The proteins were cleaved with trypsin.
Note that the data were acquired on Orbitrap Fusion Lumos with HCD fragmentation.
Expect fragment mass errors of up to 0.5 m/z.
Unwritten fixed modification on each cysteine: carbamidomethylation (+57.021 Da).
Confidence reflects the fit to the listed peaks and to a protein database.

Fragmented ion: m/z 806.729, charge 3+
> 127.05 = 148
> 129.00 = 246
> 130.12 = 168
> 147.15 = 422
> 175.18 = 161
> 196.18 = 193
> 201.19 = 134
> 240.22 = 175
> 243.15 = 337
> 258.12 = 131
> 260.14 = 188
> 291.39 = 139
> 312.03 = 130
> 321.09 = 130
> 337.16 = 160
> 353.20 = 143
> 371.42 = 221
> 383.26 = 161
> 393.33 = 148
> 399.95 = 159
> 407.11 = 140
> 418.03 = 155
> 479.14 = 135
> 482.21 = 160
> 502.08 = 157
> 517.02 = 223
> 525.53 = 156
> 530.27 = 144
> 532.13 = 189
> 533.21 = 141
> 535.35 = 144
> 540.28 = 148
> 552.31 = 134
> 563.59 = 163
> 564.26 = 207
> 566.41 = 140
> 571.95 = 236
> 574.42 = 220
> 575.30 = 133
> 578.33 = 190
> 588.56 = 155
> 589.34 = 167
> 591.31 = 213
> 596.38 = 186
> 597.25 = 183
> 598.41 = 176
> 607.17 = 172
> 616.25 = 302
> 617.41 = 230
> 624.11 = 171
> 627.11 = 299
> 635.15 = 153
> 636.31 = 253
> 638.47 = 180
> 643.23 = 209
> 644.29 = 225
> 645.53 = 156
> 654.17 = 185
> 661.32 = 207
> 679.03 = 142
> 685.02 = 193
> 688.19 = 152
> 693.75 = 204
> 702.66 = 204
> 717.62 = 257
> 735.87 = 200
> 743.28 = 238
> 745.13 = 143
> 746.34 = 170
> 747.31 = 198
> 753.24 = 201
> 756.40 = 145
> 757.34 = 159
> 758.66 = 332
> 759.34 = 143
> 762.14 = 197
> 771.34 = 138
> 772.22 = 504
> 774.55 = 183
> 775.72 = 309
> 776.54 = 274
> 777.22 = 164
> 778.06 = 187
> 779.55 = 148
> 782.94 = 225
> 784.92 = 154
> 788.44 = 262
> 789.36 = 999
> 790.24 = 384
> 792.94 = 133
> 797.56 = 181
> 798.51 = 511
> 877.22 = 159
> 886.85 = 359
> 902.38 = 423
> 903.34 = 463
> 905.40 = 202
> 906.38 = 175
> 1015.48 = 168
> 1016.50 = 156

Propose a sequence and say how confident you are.
KMQEVCEQNQQLLQENSAIK (high, 99%)

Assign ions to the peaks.
147.15 y1 | 243.15 b2-NH3 or y2-NH3 | 260.14 y2 or b2 | 418.03 y4 | 532.13 y5 | 574.42 b9++ | 616.25 b5 | 636.31 y11++ | 638.47 b10++ | 661.32 y6 | 757.34 y13++ | 758.66 b12++ | 789.36 y7 | 790.24 y7 M+1 | 902.38 y8 | 905.40 b7 | 1015.48 y9

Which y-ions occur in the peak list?
y1, y4, y5, y6, y7, y8, y9, y11 and y13.

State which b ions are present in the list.
b5, b7, b9, b10 and b12.

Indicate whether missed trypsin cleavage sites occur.
1 altogether: after K1.

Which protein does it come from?
Chromosome-associated kinesin KIF4 (Kif4, P33174), residues 973 to 992.